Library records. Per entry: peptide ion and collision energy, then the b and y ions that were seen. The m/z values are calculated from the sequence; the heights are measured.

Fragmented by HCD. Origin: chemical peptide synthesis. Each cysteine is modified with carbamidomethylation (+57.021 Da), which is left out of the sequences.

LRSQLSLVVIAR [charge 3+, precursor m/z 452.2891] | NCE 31
175.119   21% "y1"
229.658   3% "y4 2+"
243.145   3% "b4 2+"
246.156   15% "y2"
270.192   2% "b2"
279.192   2% "y5 2+"
299.687   2% "b5 2+"
343.203   10% "b6 2+"
359.240   49% "y3"
399.745   3% "b7 2+"
458.309   100% "y4"
485.283   24% "b4"
557.377   62% "y5"
598.367   13% "b5"
670.461   19% "y6"
685.399   32% "b6"
757.493   10% "y7"
798.483   38% "b7"
897.552   9% "b8"
996.620   2% "b9"

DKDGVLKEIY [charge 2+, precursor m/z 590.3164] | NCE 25
182.081   50% "y1"
244.129   27% "b2"
295.165   23% "y2"
359.156   24% "b3"
416.178   4% "b4"
424.208   4% "y3"
443.237   29% "b8 2+"
499.779   100% "b9 2+"
515.246   20% "b5"
532.803   34% "y9 2+"
552.303   20% "y4"
628.330   26% "b6"
665.387   27% "y5"
756.425   21% "b7"
764.455   4% "y6"
821.477   22% "y7"
885.468   29% "b8"
936.504   42% "y8"
998.552   30% "b9"

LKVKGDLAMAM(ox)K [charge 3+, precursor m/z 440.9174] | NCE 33
147.113   43% "y1"
242.186   28% "b2"
248.617   10% "y4 2+"
284.135   4% "y5 2+"
294.148   58% "y2"
321.203   33% "b6 2+"
340.677   1% "y6 2+"
341.255   13% "b3"
365.185   97% "y3"
377.745   8% "b7 2+"
413.263   11% "b8 2+"
469.350   4% "b4"
478.784   3% "b9 2+"
490.749   48% "y9 2+"
496.226   100% "y4"
514.302   4% "b10 2+"
526.371   4% "b5"
540.283   27% "y10 2+"
567.263   60% "y5"
604.331   32% "y11 2+"
641.398   41% "b6"
680.347   15% "y6"
754.482   18% "b7"
795.374   4% "y7"
825.519   22% "b8"
852.395   42% "y8"
956.560   4% "b9"
980.490   11% "y9"
1027.597   2% "b10"
1079.559   3% "y10"